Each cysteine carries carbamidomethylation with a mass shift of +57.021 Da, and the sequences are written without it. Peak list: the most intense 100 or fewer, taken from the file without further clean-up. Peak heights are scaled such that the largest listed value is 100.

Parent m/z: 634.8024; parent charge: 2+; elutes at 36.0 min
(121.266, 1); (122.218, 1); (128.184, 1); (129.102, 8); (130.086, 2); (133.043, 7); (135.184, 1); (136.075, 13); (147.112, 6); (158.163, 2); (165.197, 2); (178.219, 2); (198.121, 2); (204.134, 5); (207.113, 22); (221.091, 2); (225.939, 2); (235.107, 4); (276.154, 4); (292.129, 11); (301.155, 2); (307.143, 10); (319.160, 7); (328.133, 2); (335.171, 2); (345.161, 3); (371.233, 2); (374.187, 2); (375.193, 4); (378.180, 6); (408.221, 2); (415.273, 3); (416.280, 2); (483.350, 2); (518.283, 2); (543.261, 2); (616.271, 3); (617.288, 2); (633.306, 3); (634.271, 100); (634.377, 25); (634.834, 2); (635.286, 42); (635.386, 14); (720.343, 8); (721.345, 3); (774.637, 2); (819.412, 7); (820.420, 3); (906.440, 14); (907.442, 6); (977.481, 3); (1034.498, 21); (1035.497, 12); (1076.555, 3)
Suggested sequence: AYGASVSDEELK
Assignment confidence: 0.99
Modified residues: none
Chemical formula: C54H85N13O22
Precursor error: -2.3 ppm
Intensity explained: 37%
Bonds covered: 7 of 11
Neutral mass: 1267.590 Da
Termini: one end was not made by the enzyme
Order not shown by the fragments: A1-Y2, S7-D8, E9-L11
Peak identities:
- 147.112: y(1)
- 518.283: y(4)
- 720.343: y(6)
- 819.412: y(7)
- 906.440: y(8)
- 977.481: y(9)
- 1034.498: y(10)
- 235.107: b(2)
- 292.129: b(3)
- 129.102: y(1)-H2O
- 130.086: y(1)-NH3
- 371.233: y(3)-H2O
- 616.271: y(5)-NH3
- 345.161: b(4)-H2O
- 207.113: a(2)
- 221.091: int YG
- 136.075: imm. Y
- 721.345: y(6) M+1
- 820.420: y(7) M+1
- 907.442: y(8) M+1
- 1035.497: y(10) M+1

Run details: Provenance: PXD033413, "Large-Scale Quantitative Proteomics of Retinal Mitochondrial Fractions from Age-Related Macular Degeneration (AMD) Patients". The analysed material came from Homo sapiens. For digestion, trypsin was used. The mass spectrometer was Orbitrap Fusion Lumos.